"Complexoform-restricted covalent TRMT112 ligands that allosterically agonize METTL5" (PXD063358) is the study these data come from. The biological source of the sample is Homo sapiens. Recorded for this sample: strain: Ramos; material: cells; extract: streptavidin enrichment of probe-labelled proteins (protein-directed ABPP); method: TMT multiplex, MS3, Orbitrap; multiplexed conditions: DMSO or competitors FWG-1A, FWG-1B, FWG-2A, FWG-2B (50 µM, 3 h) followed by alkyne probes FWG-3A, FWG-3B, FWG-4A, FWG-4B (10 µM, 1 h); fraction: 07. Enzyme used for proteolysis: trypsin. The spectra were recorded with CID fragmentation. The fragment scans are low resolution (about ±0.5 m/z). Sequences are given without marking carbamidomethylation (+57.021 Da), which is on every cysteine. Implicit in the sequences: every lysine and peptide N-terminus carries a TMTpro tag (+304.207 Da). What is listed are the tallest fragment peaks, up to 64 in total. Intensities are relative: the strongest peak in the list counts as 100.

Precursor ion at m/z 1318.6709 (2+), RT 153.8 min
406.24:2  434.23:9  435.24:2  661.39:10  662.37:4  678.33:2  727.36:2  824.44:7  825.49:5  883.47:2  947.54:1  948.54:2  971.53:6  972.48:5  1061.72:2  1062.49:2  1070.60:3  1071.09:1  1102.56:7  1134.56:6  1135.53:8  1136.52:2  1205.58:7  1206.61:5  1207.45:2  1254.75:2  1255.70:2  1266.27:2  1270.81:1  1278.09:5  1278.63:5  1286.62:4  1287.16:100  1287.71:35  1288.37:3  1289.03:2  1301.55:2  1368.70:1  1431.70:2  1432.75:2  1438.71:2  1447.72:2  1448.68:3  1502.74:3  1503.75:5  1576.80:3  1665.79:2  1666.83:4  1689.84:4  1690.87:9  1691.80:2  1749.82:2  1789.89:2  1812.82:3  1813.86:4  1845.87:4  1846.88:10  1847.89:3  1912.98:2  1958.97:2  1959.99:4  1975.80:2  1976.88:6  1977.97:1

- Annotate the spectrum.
  435.24 (y3 +LFR), 661.39 (y5 +PE), 824.44 (y6 +Y), 971.53 (y7 +F), 1134.56 (y8 +Y), 1205.58 (y9 +A), 1689.84 (y13), 1845.87 (y15 +GV), 434.23 (b1 +E), 678.33 (b3 +PM[Oxidation]), 947.54 (b6 +IGV), 1061.72 (b7 +N), 1431.70 (b10 +QEL), 1502.74 (b11 +A), 1665.79 (b12 +Y), 1812.82 (b13 +F), 406.24 (a1), 662.37 (y5+i), 1206.61 (y9+i)

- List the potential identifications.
  EPM[Oxidation]IGVNQELAYFYPELFR
Probability: 99%

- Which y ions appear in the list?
  y3, y5, y6, y7, y8, y9, y13 and y15.

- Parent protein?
  Alpha-S1-casein (CSN1S1, P02662, Bos taurus), residues 148 to 166.

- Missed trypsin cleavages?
  The peptide contains none.